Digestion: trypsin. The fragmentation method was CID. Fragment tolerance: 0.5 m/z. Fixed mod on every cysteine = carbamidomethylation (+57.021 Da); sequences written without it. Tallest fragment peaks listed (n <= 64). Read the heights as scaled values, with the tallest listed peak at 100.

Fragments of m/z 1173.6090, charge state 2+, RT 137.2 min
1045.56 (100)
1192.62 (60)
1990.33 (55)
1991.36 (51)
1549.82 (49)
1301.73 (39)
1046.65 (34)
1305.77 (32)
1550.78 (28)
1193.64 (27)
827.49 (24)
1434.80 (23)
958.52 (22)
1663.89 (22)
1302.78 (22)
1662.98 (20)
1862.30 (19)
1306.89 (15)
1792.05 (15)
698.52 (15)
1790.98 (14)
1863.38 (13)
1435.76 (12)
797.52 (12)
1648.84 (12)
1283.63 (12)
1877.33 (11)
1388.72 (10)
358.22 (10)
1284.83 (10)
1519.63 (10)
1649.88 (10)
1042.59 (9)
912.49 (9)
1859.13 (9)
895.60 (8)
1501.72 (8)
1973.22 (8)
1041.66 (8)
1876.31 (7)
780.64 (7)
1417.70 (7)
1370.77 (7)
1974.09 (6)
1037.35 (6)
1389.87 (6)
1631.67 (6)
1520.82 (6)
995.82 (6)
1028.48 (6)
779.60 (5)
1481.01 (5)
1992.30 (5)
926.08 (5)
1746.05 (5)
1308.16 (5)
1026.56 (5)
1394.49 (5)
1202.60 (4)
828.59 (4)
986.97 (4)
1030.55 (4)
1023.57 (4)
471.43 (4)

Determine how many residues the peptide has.
Peptide length = 21 residues.

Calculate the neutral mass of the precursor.
It is 2345.203 Da, since (m/z − 1.00728) × 2 gives that value.

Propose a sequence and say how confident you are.
GVVTQAQLDELFSMENLLNPK (confidence 0.99)

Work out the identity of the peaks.
y3 = 358.22, y4 = 471.43, y6 = 698.52, b8-H2O = 779.60, b8-NH3 = 780.64, b8 = 797.52, y7 = 827.49, y7 M+1 = 828.59, b9-NH3 = 895.60, b9 = 912.49, y8 = 958.52, y17++ = 995.82, b10-H2O = 1023.57, y9-NH3 = 1028.48, b10 = 1041.66, y9 = 1045.56, y9 M+1 = 1046.65, y10 = 1192.62, y10 M+1 = 1193.64, b12-H2O = 1283.63, b12 = 1301.73, b12 M+1 = 1302.78, y11 = 1305.77, y11 M+1 = 1306.89, b13-H2O = 1370.77, b13 = 1388.72, b13 M+1 = 1389.87, y12-NH3 = 1417.70, y12 = 1434.80, y12 M+1 = 1435.76, b14-H2O = 1501.72, y13 = 1549.82, y13 M+1 = 1550.78, b15 = 1648.84, b15 M+1 = 1649.88, y14 = 1662.98, y14 M+1 = 1663.89, y15 = 1790.98, y15 M+1 = 1792.05

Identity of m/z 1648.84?
Assignment for m/z 1648.84: b15, i.e. the first 15 residues (GVVTQAQLDELFSME), charge 1+.

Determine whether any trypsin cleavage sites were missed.
Zero.

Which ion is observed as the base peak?
The ion y9 gives the peak at m/z 1045.56; it corresponds to the last 9 residues (SMENLLNPK), charge 1+.